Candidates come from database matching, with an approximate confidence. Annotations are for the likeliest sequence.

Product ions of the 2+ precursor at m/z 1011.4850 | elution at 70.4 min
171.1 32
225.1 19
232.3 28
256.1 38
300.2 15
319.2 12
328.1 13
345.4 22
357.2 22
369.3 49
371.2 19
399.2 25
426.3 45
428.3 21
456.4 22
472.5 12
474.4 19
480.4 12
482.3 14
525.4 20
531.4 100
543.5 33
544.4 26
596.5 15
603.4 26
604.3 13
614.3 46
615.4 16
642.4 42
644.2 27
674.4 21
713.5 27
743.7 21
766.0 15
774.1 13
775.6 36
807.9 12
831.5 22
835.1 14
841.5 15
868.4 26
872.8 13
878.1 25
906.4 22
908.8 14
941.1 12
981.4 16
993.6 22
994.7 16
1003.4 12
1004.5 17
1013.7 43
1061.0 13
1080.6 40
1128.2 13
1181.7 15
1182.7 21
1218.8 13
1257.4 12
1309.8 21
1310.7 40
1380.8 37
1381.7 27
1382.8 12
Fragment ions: {"232.3": "y2", "345.4": "y3", "474.4": "y4", "603.4": "y5", "674.4": "y6", "775.6": "y7", "993.6": "y9", "1080.6": "y10", "1181.7": "y11", "1309.8": "y12", "1380.8": "y13", "171.1": "b2", "399.2": "b4", "456.4": "b5", "642.4": "b6", "713.5": "b7", "841.5": "b8", "428.3": "a5", "604.3": "y5 13C", "994.7": "y9 13C", "1381.7": "y13 13C"}
Candidates:
1. VAVEGWAQTSSMTAEELGR (firm)
Modifications: none
Mass error: +1.5 ppm
Share of listed intensity explained: 35%
Protein: 1-(5-phosphoribosyl)-5-[(5-phosphoribosylamino)methylideneamino] imidazole-4-carboxamide isomerase (hisA, A0A1S1P8S8)
Residues: 135-153
Organism: Methylorubrum extorquens
Observed mass: 2020.955 Da
Order not shown by the fragments: V1-A2, V3-E4, S11-M12, G18-R19

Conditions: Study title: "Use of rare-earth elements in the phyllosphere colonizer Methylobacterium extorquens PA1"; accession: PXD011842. Organism(s): Methylorubrum extorquens PA1. Conditions of this sample: strain: PA1; material: bacterial cells. Digestion of the proteins employed trypsin. Acquisition details: instrument Orbitrap Fusion, fragmentation HCD. Low-resolution MS/MS; allow 0.5 m/z on fragment masses.